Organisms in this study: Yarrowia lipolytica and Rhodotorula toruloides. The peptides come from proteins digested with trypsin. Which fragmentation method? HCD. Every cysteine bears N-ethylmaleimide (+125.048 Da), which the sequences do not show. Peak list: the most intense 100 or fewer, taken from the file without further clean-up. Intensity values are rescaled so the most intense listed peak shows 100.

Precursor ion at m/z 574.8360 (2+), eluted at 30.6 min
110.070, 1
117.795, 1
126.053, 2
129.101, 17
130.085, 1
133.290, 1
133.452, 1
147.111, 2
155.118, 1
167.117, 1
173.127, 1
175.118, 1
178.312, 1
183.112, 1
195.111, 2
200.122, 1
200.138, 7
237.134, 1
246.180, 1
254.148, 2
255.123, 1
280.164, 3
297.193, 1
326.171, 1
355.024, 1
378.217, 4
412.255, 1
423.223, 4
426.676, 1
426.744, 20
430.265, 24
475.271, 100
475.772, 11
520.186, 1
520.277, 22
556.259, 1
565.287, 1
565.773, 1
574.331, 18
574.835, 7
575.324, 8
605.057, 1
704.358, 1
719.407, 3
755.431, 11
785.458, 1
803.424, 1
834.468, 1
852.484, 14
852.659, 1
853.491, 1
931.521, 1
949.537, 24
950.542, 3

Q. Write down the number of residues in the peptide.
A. A total of 11 residues.

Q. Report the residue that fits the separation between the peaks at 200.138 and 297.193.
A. The residue matching the gap of 97.055 is proline (P), residue mass 97.053.

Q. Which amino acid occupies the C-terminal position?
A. K (lysine).

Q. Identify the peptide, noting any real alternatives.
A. AKPPPLDPSVK, near certain

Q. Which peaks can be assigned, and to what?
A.
129.101 y(1)-18
130.085 y(1)-17
147.111 y(1)
167.117 int. PP-28
183.112 b(2)-17
195.111 int. PP
200.138 b(2)
246.180 y(2)
280.164 b(3)-17
297.193 b(3)
326.171 int. PLD
378.217 y(7)^2
412.255 y(4)-18
423.223 int. PPLD
426.744 y(8)^2
430.265 y(4)
475.271 y(9)^2
475.772 y(9)^2 isotope
520.277 int. PPPLD
574.835 parent^2
719.407 b(7)
755.431 y(7)
834.468 y(8)-18
852.484 y(8)
853.491 y(8) isotope
931.521 y(9)-18
949.537 y(9)
950.542 y(9) isotope